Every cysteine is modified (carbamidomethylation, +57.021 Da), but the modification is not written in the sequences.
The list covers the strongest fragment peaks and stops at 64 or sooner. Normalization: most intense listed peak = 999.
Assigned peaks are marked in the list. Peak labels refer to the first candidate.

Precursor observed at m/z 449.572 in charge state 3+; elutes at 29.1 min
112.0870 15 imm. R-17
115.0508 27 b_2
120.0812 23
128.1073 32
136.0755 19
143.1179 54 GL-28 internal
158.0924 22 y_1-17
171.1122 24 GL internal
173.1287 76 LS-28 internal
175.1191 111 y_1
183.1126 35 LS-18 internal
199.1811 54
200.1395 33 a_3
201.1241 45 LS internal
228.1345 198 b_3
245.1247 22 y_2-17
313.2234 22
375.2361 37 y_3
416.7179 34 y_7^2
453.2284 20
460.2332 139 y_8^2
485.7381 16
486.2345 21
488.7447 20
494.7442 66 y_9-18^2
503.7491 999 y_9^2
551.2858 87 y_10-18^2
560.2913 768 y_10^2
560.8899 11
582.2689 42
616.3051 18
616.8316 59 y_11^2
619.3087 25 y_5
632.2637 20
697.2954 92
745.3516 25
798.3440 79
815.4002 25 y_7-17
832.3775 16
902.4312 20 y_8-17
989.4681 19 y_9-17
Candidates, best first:
1. GGLLSSGRDELSR - 99%
PTMs: none
Formula: C54H95N19O21
Monoisotopic mass: 1345.6950 Da
Matched intensity: 85%
Bonds covered: 8 of 12
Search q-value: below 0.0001
From protein: Sporulation-control gene (Spo0M) (FRAAL4483, Q0RHA6)

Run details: Sampled organism(s): Frankia alni ACN14a. Recorded for this sample: strain: ACN14a. Proteolysis: trypsin. Data were collected on Q Exactive.